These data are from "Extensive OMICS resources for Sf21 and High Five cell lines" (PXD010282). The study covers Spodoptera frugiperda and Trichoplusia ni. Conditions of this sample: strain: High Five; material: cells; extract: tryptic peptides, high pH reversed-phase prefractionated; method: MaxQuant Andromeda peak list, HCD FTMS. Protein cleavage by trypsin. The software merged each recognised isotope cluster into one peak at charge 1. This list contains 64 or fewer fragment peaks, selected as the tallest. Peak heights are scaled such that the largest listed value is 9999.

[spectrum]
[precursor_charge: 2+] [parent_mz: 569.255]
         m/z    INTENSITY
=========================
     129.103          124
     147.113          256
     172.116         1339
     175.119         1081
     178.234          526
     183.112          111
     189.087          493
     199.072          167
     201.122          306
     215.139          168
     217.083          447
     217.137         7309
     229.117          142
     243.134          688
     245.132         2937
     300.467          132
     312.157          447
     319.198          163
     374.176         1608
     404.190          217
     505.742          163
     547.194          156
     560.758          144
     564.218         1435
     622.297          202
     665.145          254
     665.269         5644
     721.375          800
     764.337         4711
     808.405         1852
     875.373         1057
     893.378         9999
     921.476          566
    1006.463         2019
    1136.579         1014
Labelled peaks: 175.119 [y1 +R], 404.190 [y3 +ND], 564.218 [y4 +C(cam)], 665.269 [y5 +T], 764.337 [y6 +V], 893.378 [y7 +E], 1006.463 [y8 +L], 245.132 [b2 +ML], 374.176 [b3 +E], 547.194 [y4-NH3], 875.373 [y7-H2O], 217.137 [a2], 183.112 [int(VT-H2O)], 201.122 [int(VT)], 215.139 [int(LE-CO)], 229.117 [int(EV)], 243.134 [int(LE)]
Top hit: MLEVTC(cam)NDR
Match confidence: 0.99
Competing matches: none in contention
PTMs: carbamidomethylation on C6 | Calculated monoisotopic mass: 1136.4954 Da | Explained intensity: 81% | Backbone bonds with an ion: 7 of 8 | Measured neutral mass: 1136.495 Da